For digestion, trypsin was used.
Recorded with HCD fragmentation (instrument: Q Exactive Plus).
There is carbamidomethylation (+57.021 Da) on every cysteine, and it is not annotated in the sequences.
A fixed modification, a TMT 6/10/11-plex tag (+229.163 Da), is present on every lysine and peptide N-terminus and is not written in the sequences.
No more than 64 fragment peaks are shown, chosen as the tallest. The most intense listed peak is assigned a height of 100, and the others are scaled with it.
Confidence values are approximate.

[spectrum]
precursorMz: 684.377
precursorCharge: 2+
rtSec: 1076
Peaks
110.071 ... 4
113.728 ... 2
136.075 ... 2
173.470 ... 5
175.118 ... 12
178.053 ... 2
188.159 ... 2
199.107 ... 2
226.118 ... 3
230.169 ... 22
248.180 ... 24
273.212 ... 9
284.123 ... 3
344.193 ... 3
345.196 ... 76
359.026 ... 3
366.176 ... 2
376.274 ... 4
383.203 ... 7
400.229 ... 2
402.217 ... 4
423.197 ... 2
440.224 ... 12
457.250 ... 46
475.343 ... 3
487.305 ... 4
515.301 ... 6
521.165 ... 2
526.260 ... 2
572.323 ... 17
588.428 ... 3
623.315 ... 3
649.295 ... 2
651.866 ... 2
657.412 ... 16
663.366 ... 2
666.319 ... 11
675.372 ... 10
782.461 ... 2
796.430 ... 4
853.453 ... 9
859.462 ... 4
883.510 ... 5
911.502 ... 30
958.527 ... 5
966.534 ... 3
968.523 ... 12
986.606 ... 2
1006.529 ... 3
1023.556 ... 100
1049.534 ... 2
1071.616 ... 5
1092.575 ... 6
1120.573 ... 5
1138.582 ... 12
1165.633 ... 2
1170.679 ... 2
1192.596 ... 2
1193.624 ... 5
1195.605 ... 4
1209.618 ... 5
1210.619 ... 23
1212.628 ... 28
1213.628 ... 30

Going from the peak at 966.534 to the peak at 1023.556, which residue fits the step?
For a gap of 57.022, the match is glycine (G), with residue mass 57.021.

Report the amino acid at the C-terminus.
It is arginine (R).

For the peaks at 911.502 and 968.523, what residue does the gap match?
The match is glycine (G): gap 57.021, residue mass 57.021.

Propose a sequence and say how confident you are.
N(deam)GLGLPEGPQR, probability 0.99

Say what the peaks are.
175.118: y1, 226.118: int PQ, 230.169: whole tag, 284.123: int PEG, 345.196: b1, 383.203: y3-17, 400.229: y3, 402.217: b2, 440.224: y4-17, 457.250: y4, 487.305: a3, 515.301: b3, 572.323: b4, 666.319: y6-17, 675.372: p-18^2, 782.461: b6, 796.430: y7, 853.453: y8, 883.510: a7, 911.502: b7, 966.534: y9, 968.523: b8, 1006.529: y10-17, 1023.556: y10, 1165.633: a10, 1193.624: b10

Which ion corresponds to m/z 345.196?
You are looking at b1 at m/z 345.196, which corresponds to the first residue (N), charge 1+.

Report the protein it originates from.
Metalloendopeptidase-like protein (CTHT_0036690, G0S7K9, Chaetomium thermophilum), residues 165 to 175.